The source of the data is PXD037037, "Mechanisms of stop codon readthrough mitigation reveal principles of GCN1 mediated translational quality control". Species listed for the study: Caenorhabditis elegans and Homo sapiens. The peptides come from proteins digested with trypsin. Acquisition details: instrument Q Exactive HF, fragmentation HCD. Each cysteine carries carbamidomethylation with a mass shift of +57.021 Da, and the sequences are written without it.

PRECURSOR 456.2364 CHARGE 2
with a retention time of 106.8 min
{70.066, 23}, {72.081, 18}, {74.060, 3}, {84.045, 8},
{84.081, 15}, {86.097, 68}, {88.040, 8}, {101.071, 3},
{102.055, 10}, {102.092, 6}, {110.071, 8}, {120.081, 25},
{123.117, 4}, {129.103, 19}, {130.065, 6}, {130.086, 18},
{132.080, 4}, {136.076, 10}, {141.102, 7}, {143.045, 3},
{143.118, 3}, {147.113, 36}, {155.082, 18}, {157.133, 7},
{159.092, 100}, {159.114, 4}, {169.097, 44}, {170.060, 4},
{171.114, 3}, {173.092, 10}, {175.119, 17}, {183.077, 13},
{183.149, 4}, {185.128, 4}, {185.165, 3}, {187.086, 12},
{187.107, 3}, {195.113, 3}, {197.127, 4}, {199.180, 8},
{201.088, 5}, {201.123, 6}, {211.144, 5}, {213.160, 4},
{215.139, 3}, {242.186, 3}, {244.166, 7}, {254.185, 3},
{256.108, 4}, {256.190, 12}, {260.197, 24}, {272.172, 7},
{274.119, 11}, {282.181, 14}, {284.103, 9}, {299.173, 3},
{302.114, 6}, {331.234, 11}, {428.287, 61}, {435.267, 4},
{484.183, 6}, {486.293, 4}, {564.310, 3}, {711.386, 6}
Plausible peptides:
#1 (pyro)-QADWPAIK - 98%
Modifications: cyclisation to pyroglutamate on the N-terminus
Elemental formula: C43H62N10O12
Precursor mass error: +3.7 ppm
Share of listed intensity explained: 68%
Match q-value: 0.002
Precursor neutral mass: 910.458 Da
Order not fixed by the main ion series: Q1-A2, D3-W4
Labelled peaks:
immonium P	70.066
a1	84.045
immonium K-NH3	84.081
immonium L/I	86.097
immonium D	88.040
immonium Q	101.071
y1-H2O	129.103
y1-NH3	130.086
internal-PA-CO	141.102
y1	147.113
a2	155.082
internal-AI-CO	157.133
immonium W	159.092
internal-PA	169.097
b2	183.077
internal-AI	185.128
y2-H2O	242.186
y2	260.197
internal-DW-CO	274.119
internal-PAI	282.181
y5-NH3 2+	299.173
internal-DW	302.114
y3	331.234
y4	428.287
b4	484.183
y6-H2O	711.386